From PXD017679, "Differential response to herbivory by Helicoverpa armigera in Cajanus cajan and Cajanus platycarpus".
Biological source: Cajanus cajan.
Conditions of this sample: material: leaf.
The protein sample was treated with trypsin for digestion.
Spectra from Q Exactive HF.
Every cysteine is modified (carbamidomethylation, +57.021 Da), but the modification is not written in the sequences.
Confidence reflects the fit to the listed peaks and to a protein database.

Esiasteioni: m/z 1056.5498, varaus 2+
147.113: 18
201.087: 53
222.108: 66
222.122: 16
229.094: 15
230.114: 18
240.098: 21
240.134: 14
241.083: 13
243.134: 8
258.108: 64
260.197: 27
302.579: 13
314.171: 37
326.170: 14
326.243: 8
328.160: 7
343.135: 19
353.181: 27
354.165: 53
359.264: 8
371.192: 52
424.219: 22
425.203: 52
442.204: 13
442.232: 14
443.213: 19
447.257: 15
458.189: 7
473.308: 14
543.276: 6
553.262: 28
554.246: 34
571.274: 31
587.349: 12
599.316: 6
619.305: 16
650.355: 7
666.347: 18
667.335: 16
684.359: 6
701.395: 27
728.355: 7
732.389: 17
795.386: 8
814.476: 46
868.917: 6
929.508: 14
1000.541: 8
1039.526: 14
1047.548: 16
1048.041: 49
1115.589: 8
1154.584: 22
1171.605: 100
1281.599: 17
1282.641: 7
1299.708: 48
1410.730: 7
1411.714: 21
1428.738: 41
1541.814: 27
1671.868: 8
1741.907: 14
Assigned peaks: 1171.61 [y11], 258.11 [b2], 201.09 [AE internal], 354.17 [b3-NH3], 371.19 [b3], 425.20 [b4-NH3], 1048.04 [parent-NH3²⁺], 1299.71 [y12], 814.48 [y7], 1428.74 [y13], 314.17 [EIA internal], 554.25 [b5-NH3], 571.27 [b5], 553.26 [b5-H2O], 1541.81 [y14], 260.20 [y2], 353.18 [b3-H2O], 701.40 [y6], 424.22 [b4-H2O], 1154.58 [y11-NH3], 240.10 [b2-H2O], 1411.71 [b13], 443.21 [EIAE internal], 343.14 [NNN internal], 230.11 [a2], 666.35 [b6-H2O], 147.11 [y1], 1281.60 [b12-NH3], 667.34 [b6-NH3], 1047.55 [parent-H2O²⁺], 229.09 [NN internal], 473.31 [y4], 929.51 [y8], 1741.91 [y16], 442.23 [b4], 442.20 [NNNV internal], 241.08 [b2-NH3], 587.35 [y5], 795.39 [b7-H2O], 359.26 [y3], 243.13 [EI internal], 1000.54 [y9], 1410.73 [y13-H2O], 328.16 [NNV internal], 650.36 [y12²⁺], 543.28 [a5], 684.36 [b6], 868.92 [b16-NH3²⁺]
Best candidate: QEIAEIEKGNADINNNVLK
P(correct): 0.99
Competing matches: none
PTMs: none; Formula: C89H150N26O33; Error: -0.4 ppm; Explained intensity: 84%; Cleavages seen: 16 of 18; Taxon: Cajanus cajan; Residues the ladder does not order: Q1-E2, G9-N10